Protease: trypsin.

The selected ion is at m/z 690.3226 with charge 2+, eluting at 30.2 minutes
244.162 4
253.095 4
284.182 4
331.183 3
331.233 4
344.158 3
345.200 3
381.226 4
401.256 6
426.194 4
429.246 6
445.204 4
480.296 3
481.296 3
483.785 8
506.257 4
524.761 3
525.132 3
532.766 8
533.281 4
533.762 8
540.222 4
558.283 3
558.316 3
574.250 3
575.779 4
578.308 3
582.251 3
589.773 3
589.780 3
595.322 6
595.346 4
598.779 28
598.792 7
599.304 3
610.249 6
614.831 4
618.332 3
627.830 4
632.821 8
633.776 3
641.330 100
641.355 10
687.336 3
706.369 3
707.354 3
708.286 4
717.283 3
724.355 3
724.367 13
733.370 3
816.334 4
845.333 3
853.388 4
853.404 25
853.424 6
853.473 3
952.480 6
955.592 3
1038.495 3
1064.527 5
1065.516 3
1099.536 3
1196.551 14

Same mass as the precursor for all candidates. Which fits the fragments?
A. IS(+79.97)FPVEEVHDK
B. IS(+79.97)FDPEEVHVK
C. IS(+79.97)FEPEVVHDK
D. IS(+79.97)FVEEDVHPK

The answer is IS(+79.97)FVEEDVHPK, option D. How many b and y ions match? 3 for A, 3 for B, 3 for C and 9 for D.

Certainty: 0.90
What each peak is: 244.162 -> y2; 381.226 -> y3; 480.296 -> y4; 595.322 -> y5; 724.367 -> y6; 853.404 -> y7; 952.480 -> y8; 1099.536 -> y9; 633.776 -> y10++; 429.246 -> b4-H3PO4; 687.336 -> b6-H3PO4; 1038.495 -> b9-H3PO4; 253.095 -> a2; 641.330 -> prec-H3PO4++